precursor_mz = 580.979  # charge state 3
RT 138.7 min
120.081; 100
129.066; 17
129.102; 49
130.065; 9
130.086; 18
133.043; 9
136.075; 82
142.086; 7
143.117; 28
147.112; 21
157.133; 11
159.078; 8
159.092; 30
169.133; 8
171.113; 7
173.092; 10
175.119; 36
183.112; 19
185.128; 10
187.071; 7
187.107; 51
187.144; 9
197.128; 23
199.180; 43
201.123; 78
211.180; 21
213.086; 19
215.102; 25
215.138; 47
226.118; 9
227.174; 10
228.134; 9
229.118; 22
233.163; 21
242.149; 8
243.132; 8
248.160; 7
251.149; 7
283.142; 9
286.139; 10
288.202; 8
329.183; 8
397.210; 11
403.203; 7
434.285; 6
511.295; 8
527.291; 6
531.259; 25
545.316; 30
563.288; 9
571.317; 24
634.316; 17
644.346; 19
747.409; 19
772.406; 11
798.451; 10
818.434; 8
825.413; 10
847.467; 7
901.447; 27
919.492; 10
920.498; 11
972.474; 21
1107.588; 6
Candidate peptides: {"DVILTNLAEQLQNNR": "99%"}
Theoretical neutral mass: 1739.9166 Da; Intensity explained: 18%; Cleavages seen: 8 of 14; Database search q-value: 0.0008; Protein match: HECT domain E3 ubiquitin protein ligase 4 (Hectd4, E9Q2E4); Protein positions: 812-826; Protein's organism: Mus musculus; Observed mass: 1739.915 Da; Order taken from the database: D1-V2, I3-L7
Peak labels: a2 = 187.11; y1 = 175.12; y7 = 901.45; y4 = 531.26; b2 = 215.10; y8 = 972.47; y5 = 644.35; y6 = 772.41; y3 = 403.20

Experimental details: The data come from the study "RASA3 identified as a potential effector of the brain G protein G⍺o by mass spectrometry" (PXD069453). Sample origin: Mus musculus. Sample details: material: whole brain lysate immunoprecipitate; treatment: anti-Gαo IP, GDP; dose: 100 µM nucleotide; extract: gel plug in-gel tryptic digest. Digestion of the proteins employed trypsin. MS2 spectra: HCD, acquired on Q Exactive Plus.